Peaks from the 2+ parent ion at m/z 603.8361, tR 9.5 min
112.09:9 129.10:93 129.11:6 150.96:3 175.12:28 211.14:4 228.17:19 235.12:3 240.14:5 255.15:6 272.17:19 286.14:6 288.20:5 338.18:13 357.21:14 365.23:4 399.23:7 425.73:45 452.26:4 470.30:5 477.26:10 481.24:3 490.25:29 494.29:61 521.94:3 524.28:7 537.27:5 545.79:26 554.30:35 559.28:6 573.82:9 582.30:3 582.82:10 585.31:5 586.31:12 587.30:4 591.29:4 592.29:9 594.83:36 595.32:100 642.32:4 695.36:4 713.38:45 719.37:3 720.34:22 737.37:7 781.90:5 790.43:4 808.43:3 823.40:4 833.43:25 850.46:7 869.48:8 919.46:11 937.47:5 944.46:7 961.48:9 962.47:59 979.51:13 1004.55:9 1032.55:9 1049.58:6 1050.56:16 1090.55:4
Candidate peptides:
  VKEIQDRYR: 99%
Formula: C52H87N17O16 | Error: +4.9 ppm | Intensity explained: 69% | Bonds covered: 7 of 8 | From protein: YidC/Oxa1 family membrane protein insertase (SAMN02745219_00795, A0A1M6D253) | Residues: 64-72 | Neutral mass: 1205.658 Da | Order not fixed by the main ion series: Q5-D6
Fragment assignments: [(175.12, "y1+"), (338.18, "y2+"), (494.29, "y3+"), (737.37, "y5+"), (850.46, "y6+"), (425.73, "y6++"), (979.51, "y7+"), (490.25, "y7++"), (554.30, "y8++"), (228.17, "b2+"), (357.21, "b3+"), (470.30, "b4+"), (713.38, "b6+"), (869.48, "b7+"), (1032.55, "b8+"), (477.26, "y3-NH3+"), (592.29, "y4-NH3+"), (720.34, "y5-NH3+"), (833.43, "y6-NH3+"), (961.48, "y7-H2O+"), (962.47, "y7-NH3+"), (481.24, "y7-H2O++"), (545.79, "y8-NH3++"), (211.14, "b2-NH3+"), (1004.55, "a8+"), (594.83, "precursor-H2O++"), (595.32, "precursor-NH3++"), (112.09, "R-NH3 immonium"), (129.11, "R immonium")]

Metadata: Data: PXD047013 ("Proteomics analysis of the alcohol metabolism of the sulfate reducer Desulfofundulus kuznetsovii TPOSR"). Sample origin: Desulfofundulus sp. TPOSR. The digesting enzyme was trypsin. Recorded with HCD fragmentation (instrument: Orbitrap Exploris 480).